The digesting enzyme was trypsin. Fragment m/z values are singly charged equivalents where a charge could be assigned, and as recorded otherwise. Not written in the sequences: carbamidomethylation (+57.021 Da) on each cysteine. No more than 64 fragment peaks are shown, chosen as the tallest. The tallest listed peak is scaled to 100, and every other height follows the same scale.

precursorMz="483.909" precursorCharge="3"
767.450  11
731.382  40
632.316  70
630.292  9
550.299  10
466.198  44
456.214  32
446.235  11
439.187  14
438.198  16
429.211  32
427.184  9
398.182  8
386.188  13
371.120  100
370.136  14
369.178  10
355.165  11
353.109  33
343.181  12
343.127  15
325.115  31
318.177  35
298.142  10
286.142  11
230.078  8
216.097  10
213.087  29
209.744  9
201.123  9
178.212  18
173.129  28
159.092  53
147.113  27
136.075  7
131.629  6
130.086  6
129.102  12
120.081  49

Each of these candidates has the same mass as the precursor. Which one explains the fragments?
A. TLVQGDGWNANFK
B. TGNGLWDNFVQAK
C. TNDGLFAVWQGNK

The answer is C, TNDGLFAVWQGNK.

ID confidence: 99%
Peak assignments:
- 120.08: F immonium
- 129.10: y1-H2O
- 130.09: y1-NH3
- 147.11: y1
- 159.09: W immonium
- 216.10: b2
- 230.08: internal-ND
- 286.14: internal-DGL
- 318.18: y3
- 370.14: b4-H2O
- 371.12: b4-NH3
- 429.21: y4-NH3
- 446.24: y4
- 630.29: b6-H2O
- 632.32: y5
- 731.38: y6